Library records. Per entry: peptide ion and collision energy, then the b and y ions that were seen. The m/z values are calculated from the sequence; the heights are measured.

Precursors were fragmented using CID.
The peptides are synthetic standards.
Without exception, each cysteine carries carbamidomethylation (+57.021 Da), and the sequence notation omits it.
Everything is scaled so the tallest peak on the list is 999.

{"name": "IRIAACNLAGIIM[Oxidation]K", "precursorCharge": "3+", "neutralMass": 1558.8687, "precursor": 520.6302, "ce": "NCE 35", "masses": [294.148,324.691,343.194,381.233,400.216,407.232,438.255,454.314,456.758,492.276,553.788,577.338,633.871,648.375,685.381,707.389,723.900,761.459,799.424,875.502,912.508], "heights": [40,80,30,30,200,150,40,30,909,549,20,959,20,999,40,150,10,40,140,20,40], "label": ["y2","y6 2+","b6 2+","y7 2+","b7 2+","y3","y8 2+","b4","b8 2+","b9 2+","y10 2+","y5","b12 2+","y6","b6","b13 2+","y13 2+","y7","b7","y8","b8"]}

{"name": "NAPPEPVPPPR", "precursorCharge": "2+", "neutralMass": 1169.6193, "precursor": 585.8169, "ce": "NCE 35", "masses": [283.140,466.277,493.277,509.235,528.795,662.398,705.357,888.494,985.547], "heights": [10,70,999,20,20,30,50,30,30], "label": ["b3","y4","y9 2+","b5","y10 2+","y6","b7","y8","y9"]}

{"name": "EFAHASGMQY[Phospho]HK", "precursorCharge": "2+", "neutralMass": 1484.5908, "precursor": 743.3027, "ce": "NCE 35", "masses": [284.172,348.155,465.681,485.214,501.199,527.201,556.251,569.729,601.720,605.247,643.283,655.260,670.250,678.781,700.305,786.300,831.345,843.322,930.354,959.404,1001.391,1138.450,1202.434,1209.487,1339.493,1356.556], "heights": [100,10,10,130,30,230,440,999,30,470,320,120,869,180,260,60,110,360,969,120,739,130,60,10,110,20], "label": ["y2","b3","y7 2+","b4","y8 2+","y3","b5","y9 2+","b10 2+","y10 2+","b6","y4","b11 2+","y11 2+","b7","y5","b8","y6","y7","b9","y8","y9","b10","y10","b11","y11"]}

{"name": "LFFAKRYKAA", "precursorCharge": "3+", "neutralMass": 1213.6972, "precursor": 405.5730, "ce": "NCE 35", "masses": [261.160,368.727,382.234,477.780,551.314,563.332], "heights": [50,10,20,999,240,10], "label": ["b2","y6 2+","b6 2+","y8 2+","y9 2+","b9 2+"]}

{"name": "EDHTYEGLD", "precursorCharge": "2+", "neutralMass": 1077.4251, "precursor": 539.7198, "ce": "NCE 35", "masses": [247.129,304.150,382.136,388.148,416.659,417.685,433.193,473.201,475.199,483.183,596.256,646.247,697.304,775.289,832.311,834.363,945.395], "heights": [50,60,20,10,30,20,60,999,40,50,20,90,10,200,210,20,400], "label": ["y2","y3","b3","b6 2+","b7 2+","y7 2+","y4","b8 2+","y8 2+","b4","y5","b5","y6","b6","b7","y7","b8"]}

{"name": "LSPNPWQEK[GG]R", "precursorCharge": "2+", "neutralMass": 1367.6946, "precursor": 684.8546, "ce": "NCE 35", "masses": [412.219,417.257,479.249,536.270,546.299,584.797,628.313,957.490,1168.586], "heights": [10,20,60,10,20,999,70,130,10], "label": ["b4","y2","y6 2+","y7 2+","y3","y8 2+","y9 2+","y6","y8"]}

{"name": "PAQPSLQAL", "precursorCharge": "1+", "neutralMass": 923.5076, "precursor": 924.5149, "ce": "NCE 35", "masses": [297.156,331.198,394.208,444.282,481.241,531.314,594.325,628.366,722.383,756.425,793.420], "heights": [90,20,20,10,40,10,190,999,440,130,529], "label": ["b3","y3","b4","y4","b5","y5","b6","y6","b7","y7","b8"]}

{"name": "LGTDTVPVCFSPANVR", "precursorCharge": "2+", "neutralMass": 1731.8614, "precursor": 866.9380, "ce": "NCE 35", "masses": [387.187,556.320,573.790,587.304,643.352,781.885,783.425,790.421,950.451,1090.524,1146.572,1177.556,1245.641,1346.688,1558.757], "heights": [59,59,24,119,59,12,24,36,71,12,999,24,36,24,12], "label": ["b4","y5","y10 2+","b6","y6","y14 2+","b8","y7","y8","b10","y10","b11","y11","y12","b15"]}

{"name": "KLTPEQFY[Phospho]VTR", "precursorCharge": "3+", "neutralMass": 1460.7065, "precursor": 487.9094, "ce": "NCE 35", "masses": [175.119,242.186,276.167,285.168,309.636,343.234,349.198,375.235,383.170,422.732,440.287,447.199,544.247,560.247,569.329,593.781,610.771,618.265,644.305,667.313,697.388,765.333,844.456,1087.486], "heights": [20,90,60,30,20,360,110,110,340,170,20,140,150,999,150,30,180,310,30,20,220,200,30,10], "label": ["y1","b2","y2","b5 2+","y4 2+","b3","b6 2+","y3","y5 2+","b7 2+","b4","y6 2+","b8 2+","y8 2+","b5","b9 2+","y9 2+","y4","b10 2+","y10 2+","b6","y5","b7","b8"]}

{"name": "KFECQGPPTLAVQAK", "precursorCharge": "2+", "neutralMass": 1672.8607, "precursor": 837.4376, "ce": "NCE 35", "masses": [276.171,346.208,405.213,445.277,462.779,516.314,523.242,555.319,565.244,579.784,615.303,629.398,635.335,664.837,693.302,699.856,728.866,730.446,750.324,764.385,773.390,827.499,847.377,924.551,944.429,981.573,1045.477,1109.631,1158.561,1229.598,1269.662,1328.667,1398.705,1456.725,1527.762,1545.773], "heights": [30,190,100,210,40,270,30,10,100,50,120,140,60,90,170,20,30,60,310,250,200,90,50,959,20,999,150,120,290,310,290,559,160,230,110,110], "label": ["b2","y3","b3","y4","y9 2+","y5","b9 2+","y11 2+","b4","b10 2+","b11 2+","y6","y12 2+","b12 2+","b5","y13 2+","b13 2+","y7","b6","b14 2+","y14 2+","y8","b7","y9","b8","y10","b9","y11","b10","b11","y12","b12","y13","b13","b14","y14"]}

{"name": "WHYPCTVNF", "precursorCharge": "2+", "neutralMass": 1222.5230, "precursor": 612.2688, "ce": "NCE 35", "masses": [280.129,324.146,379.198,472.708,480.245,487.209,529.729,584.262,640.276,737.329,744.292,845.340,900.392,944.408,1058.451], "heights": [490,60,50,110,100,180,699,140,20,150,90,120,70,999,170], "label": ["y2","b2","y3","b7 2+","y4","b3","b8 2+","b4","y5","y6","b5","b6","y7","b7","b8"]}

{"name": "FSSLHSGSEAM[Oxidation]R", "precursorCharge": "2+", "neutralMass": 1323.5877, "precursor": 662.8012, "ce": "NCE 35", "masses": [322.140,393.191,435.224,445.693,502.235,522.234,545.751,572.283,589.267,609.266,716.336,753.320,803.368,890.378,932.411,1003.448,1090.495,1150.483], "heights": [57,86,29,400,114,57,371,428,143,114,57,999,57,657,114,86,29,57], "label": ["b3","y3","b4","y8 2+","y9 2+","y4","y10 2+","b5","y11 2+","y5","b7","y7","b8","y8","b9","b10","y10","b11"]}

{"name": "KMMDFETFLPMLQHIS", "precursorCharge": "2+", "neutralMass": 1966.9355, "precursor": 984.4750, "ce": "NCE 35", "masses": [356.193,391.183,484.251,506.210,597.336,653.279,686.311,728.376,742.853,782.321,806.882,825.429,854.907,875.412,883.369,920.428,931.954,938.513,1030.437,1085.581,1143.521,1186.629,1240.574,1315.672,1371.615,1462.740,1484.699,1577.767,1612.757,1708.807,1839.848], "heights": [40,10,20,80,40,50,10,30,10,110,20,689,10,739,70,50,999,230,200,80,729,140,20,60,70,120,100,30,210,30,20], "label": ["y3","b3","y4","b4","y5","b5","b11 2+","y6","b12 2+","b6","b13 2+","y7","y14 2+","b14 2+","b7","y15 2+","b15 2+","y8","b8","y9","b9","y10","b10","y11","b11","y12","b12","y13","b13","y14","y15"]}

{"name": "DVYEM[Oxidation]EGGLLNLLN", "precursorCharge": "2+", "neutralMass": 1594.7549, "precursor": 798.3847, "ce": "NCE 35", "masses": [246.145,359.229,378.166,473.272,507.209,586.356,654.244,699.440,756.461,783.287,813.483,840.308,897.329,942.525,1010.414,1089.561,1123.498,1218.604,1237.541,1350.625,1463.709], "heights": [111,111,83,388,166,388,277,139,111,361,250,111,166,305,638,333,999,194,472,860,333], "label": ["y2","y3","b3","y4","b4","y5","b5","y6","y7","b6","y8","b7","b8","y9","b9","y10","b10","y11","b11","b12","b13"]}